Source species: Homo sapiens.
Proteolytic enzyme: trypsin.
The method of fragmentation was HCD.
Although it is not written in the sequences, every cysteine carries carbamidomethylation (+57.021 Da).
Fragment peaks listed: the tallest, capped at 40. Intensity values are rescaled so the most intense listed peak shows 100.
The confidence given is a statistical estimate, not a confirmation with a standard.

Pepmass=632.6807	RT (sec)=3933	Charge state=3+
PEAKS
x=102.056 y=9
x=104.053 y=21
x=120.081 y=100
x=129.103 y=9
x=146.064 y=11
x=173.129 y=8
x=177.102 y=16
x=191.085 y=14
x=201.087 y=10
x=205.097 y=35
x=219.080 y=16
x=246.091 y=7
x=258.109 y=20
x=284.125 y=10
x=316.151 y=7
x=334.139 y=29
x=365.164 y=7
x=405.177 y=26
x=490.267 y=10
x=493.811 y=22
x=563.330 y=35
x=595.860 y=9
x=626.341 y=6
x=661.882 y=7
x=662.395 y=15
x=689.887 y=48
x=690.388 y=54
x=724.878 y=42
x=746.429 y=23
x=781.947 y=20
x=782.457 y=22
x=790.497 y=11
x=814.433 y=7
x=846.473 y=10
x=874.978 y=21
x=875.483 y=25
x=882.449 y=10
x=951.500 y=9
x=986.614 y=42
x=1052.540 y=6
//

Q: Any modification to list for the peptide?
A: None to report.

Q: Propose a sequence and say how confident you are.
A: FGEAIGMGFPVKVPYRK, probability 99%

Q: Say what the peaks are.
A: imm(E) = 102.06; imm(M) = 104.05; imm(F) = 120.08; y1-H2O = 129.10; a2 = 177.10; EA internal = 201.09; b2 = 205.10; GMG internal = 246.09; GEA internal = 258.11; b3 = 334.14; b4 = 405.18; y8++ = 493.81; y4 = 563.33; y10++ = 595.86; y5 = 662.40; y12++ = 689.89; y12++ isotope = 690.39; y13++ = 746.43; y14++ = 781.95; y6 = 790.50; y15++ = 846.47; y16++ = 874.98; y16++ isotope = 875.48; y8 = 986.61

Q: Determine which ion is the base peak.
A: You are looking at imm(F) at m/z 120.081, which corresponds to the immonium ion of phenylalanine.

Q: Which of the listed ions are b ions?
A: b2, b3 and b4.

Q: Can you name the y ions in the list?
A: y4, y5, y6, y8, y10, y12, y13, y14, y15 and y16.